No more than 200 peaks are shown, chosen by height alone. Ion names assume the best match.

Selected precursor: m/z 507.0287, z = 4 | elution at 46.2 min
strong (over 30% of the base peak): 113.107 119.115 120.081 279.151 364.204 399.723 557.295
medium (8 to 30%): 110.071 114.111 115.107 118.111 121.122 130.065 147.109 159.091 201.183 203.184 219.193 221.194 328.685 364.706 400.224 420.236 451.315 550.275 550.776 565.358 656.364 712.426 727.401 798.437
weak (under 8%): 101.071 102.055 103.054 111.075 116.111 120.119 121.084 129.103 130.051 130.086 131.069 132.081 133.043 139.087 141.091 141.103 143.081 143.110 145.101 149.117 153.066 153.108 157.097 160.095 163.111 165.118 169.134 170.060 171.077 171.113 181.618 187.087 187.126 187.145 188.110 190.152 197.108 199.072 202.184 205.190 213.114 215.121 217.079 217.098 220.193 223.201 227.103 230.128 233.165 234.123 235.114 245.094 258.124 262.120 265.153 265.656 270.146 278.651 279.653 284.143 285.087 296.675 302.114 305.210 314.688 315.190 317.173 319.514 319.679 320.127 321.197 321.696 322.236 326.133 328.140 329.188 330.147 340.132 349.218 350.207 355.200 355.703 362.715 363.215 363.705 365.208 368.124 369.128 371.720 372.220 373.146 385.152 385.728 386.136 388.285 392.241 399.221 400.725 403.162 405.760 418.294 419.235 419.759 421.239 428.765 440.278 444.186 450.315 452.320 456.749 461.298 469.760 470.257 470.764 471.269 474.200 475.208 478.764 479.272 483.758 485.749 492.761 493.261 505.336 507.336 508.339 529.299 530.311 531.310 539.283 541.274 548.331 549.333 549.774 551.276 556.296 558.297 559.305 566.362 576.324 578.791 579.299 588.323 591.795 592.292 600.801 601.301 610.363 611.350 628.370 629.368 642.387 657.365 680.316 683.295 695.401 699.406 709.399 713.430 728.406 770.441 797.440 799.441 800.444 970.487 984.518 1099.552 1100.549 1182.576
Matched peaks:
mz,ion
451.32,y1
565.36,y2
712.43,y3
420.24,b1
557.30,b2
279.15,b2(2+)
656.36,b3
328.69,b3(2+)
727.40,b4
364.20,b4(2+)
798.44,b5
399.72,b5(2+)
984.52,b6
492.76,b6(2+)
550.28,b7(2+)
600.80,b8(2+)
548.33,y2-NH3
695.40,y3-NH3
539.28,b2-H2O
270.15,b2-H2O(2+)
319.68,b3-H2O(2+)
355.20,b4-H2O(2+)
483.76,b6-H2O(2+)
541.27,b7-H2O(2+)
1182.58,b8-H2O
591.80,b8-H2O(2+)
392.24,a1
529.30,a2
628.37,a3
699.41,a4
770.44,a5
143.08,int. AA
171.11,int. VA
199.07,int. DT-H2O
217.08,int. DT
230.13,int. AW-CO
258.12,int. AW
302.11,int. WD
373.15,int. AWD
444.19,int. AAWD
110.07,immonium H
159.09,immonium W
305.21,cleaved tag
113.11,reporter ion
114.11,reporter ion
115.11,reporter ion
116.11,reporter ion
118.11,reporter ion
119.12,reporter ion
120.12,reporter ion
121.12,reporter ion
111.08,immonium H M+1
160.10,immonium W M+1
279.65,b2(2+) M+1
329.19,b3(2+) M+1
355.70,b4-H2O(2+) M+1
364.71,b4(2+) M+1
365.21,b4(2+) M+2
400.22,b5(2+) M+1
400.73,b5(2+) M+2
421.24,b1 M+1
452.32,y1 M+1
493.26,b6(2+) M+1
549.33,y2-NH3 M+1
550.78,b7(2+) M+1
551.28,b7(2+) M+2
558.30,b2 M+1
559.31,b2 M+2
566.36,y2 M+1
592.29,b8-H2O(2+) M+1
601.30,b8(2+) M+1
629.37,a3 M+1
657.37,b3 M+1
713.43,y3 M+1
728.41,b4 M+1
799.44,b5 M+1
800.44,b5 M+2
Likeliest peptide: (itraq8)-DHVAAWDTIFNK(itraq8) (0.99)
Molecular formula: C79[13C]14H141N23[15N]2O25
Monoisotopic mass: 2024.0941 Da
Explained intensity: 65%
Observed mass: 2024.086 Da
Residues the ladder does not order: none

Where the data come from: organism=Capra hircus. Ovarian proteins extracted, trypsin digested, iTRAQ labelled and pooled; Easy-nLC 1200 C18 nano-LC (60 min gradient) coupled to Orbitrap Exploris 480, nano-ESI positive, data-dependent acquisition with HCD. Experimental condition: strain: Anhui white goat; material: ovary; itraq mix: prepubertal and pubertal ovaries. The proteins underwent trypsin digestion.